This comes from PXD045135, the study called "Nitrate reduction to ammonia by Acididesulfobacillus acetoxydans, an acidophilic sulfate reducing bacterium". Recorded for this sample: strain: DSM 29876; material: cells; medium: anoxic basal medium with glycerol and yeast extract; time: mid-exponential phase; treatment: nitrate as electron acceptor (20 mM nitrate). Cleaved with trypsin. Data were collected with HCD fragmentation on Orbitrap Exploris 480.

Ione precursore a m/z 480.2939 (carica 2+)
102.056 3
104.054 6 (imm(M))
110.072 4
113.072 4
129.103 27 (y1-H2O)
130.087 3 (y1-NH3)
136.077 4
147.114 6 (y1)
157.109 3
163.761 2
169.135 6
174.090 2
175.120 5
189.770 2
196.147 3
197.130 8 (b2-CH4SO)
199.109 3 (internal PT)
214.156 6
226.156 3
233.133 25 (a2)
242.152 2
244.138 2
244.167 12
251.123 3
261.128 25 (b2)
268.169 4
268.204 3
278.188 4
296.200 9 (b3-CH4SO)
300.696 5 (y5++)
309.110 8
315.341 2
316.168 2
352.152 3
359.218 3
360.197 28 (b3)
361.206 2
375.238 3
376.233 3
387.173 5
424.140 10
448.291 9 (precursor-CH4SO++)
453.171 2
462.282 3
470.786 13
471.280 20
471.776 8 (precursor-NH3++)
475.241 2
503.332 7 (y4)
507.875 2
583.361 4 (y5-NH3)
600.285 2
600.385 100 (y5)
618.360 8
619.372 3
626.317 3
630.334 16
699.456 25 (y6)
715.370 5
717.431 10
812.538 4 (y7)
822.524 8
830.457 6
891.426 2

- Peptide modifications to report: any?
  Yes, record oxidation on M1.

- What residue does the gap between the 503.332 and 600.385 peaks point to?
  That is a gap of 97.053, so it matches proline (P) (residue mass 97.053).

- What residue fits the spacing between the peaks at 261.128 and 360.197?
  The match is valine (V): gap 99.069, residue mass 99.068.

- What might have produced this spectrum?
  M(+15.99)LVPTRVK (0.99)

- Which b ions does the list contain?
  b2 and b3.

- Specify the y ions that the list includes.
  y1, y4, y5, y6 and y7.

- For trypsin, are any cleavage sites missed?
  Uncut after R6; total 1.